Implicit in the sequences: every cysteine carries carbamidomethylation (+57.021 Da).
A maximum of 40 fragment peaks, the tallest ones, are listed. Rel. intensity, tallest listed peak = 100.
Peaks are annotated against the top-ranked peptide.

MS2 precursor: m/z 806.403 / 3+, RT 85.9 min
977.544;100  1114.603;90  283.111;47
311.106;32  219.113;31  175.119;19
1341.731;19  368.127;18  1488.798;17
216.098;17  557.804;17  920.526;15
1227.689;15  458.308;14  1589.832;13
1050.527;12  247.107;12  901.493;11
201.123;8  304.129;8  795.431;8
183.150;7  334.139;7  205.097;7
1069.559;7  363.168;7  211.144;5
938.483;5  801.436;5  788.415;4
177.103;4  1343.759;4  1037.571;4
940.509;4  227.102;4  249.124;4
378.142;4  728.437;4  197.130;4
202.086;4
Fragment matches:
y1+ 175.119
internal GF-CO 177.103
internal GF 205.097
b2-CH4SO+ 247.107
internal TF 249.124
a2+ 283.111
b3-CH4SO+ 304.129
b2+ 311.106
internal GFE 334.139
internal TFN 363.168
b3+ 368.127
y4+ 458.308
y10++ 557.804
y14++ 795.431
y8+ 920.526
y9+ 977.544
y10+ 1114.603
y11+ 1227.689
y12+ 1341.731
y13+ 1488.798
y14+ 1589.832
Interpretation: M(ox)YGFEALTFNIHGGYLEAIVR (secure)
Mods: oxidation on M1; Chemical formula: C112H165N27O31S; Monoisotopic mass: 2416.1886 Da; Intensity explained: 77%; Backbone bonds with an ion: 11 of 20; Measured neutral mass: 2416.187 Da; Residues whose order the peaks leave open: M1-Y2, F4-L7, G14-E17, A18-V20

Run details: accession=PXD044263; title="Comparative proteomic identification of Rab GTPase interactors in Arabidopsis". The sample was sourced from Arabidopsis thaliana. Sample conditions: strain: Col-0; material: roots; treatment: naphthyl acetic acid; dose: 5 µM; time: 3 days after treatment (17 days growth); medium: 0.3x Murashige and Skoog, 1% sucrose, liquid; extract: anti-GFP co-immunoprecipitation of crosslinked microsomes. Peptides were generated by digestion with trypsin. The mass spectrometer used for acquisition was Q Exactive.